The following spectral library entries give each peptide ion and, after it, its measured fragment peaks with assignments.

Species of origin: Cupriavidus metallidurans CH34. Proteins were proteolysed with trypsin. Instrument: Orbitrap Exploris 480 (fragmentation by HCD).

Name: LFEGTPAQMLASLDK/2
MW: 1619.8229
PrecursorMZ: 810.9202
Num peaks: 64
169.097 10
171.113 31
175.119 24
185.165 21
186.088 7
187.071 16
191.118 12
201.086 18
201.122 7
212.103 15
213.160 11
219.112 17
233.165 65 a2
254.149 7
258.108 42
261.159 32 b2
262.135 7 y2
270.109 9
277.118 15
283.140 14
297.155 16 int(PAQ)
300.155 32
303.176 12
326.172 8
334.139 10 int(FEG)
371.198 18
402.203 9
405.173 8
428.198 9 int(PAQM)
462.256 12 y4
473.288 69
490.266 7
533.295 13 y5
557.380 10
588.313 15
612.316 8 int(PAQMLA)
646.381 10 y6
735.378 28
777.423 12 y7
785.495 10
848.462 13
888.460 8 y8-NH3
905.484 100 y8
914.531 32
972.521 8
976.516 9 y9
1013.599 24
1015.535 8
1016.519 26
1033.543 53
1069.542 7
1073.564 55 y10
1084.635 15
1104.579 79
1120.594 8
1198.679 10
1231.638 13 y12
1251.647 41
1295.731 27
1322.691 12
1323.678 8
1360.683 10 y13
1380.720 11
1410.764 11
Reliability: 0.99